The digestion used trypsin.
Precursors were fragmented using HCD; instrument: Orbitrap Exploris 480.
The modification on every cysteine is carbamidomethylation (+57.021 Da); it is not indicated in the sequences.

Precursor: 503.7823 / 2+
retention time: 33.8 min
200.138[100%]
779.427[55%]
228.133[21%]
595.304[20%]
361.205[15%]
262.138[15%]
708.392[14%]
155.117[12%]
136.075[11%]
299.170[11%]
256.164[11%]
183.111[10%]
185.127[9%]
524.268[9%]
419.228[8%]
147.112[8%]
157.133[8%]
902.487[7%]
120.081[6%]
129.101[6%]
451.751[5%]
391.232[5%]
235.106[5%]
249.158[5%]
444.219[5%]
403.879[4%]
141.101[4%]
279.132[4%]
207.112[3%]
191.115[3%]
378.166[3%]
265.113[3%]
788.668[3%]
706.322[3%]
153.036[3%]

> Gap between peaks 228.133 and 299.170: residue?
A gap of 71.037 fits alanine (A), residue mass 71.037.

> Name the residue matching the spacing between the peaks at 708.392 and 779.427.
Subtraction gives 71.035, which matches the residue mass of alanine (A) (71.037).

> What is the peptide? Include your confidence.
NIAIAYVDK (very strong)

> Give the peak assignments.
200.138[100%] [a(2)]
779.427[55%] [y(7)]
228.133[21%] [b(2)]
595.304[20%] [y(5)]
361.205[15%] [y(3)]
262.138[15%] [y(2)]
708.392[14%] [y(6)]
155.117[12%] [?]
136.075[11%] [imm. Y]
299.170[11%] [b(3)]
256.164[11%] [int. AIA]
183.111[10%] [?]
185.127[9%] [int. IA]
524.268[9%] [y(4)]
419.228[8%] [int. AIAY]
147.112[8%] [y(1)]
157.133[8%] [int. IA-CO]
902.487[7%] [?]
120.081[6%] [?]
129.101[6%] [y(1)-H2O]
451.751[5%] [?]
391.232[5%] [?]
235.106[5%] [int. AY]
249.158[5%] [?]
444.219[5%] [?]
403.879[4%] [?]
141.101[4%] [?]
279.132[4%] [?]
207.112[3%] [int. AY-CO]
191.115[3%] [?]
378.166[3%] [int. YVD]
265.113[3%] [?]
788.668[3%] [?]
706.322[3%] [?]
153.036[3%] [?]

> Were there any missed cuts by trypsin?
Zero missed sites.

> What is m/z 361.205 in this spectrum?
m/z 361.205 is due to y(3), that is, the last 3 residues (VDK), charge 1+.

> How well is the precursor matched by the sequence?
Computed m/z 503.7820, giving +0.5 ppm error.

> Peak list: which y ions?
y1, y2, y3, y4, y5, y6 and y7.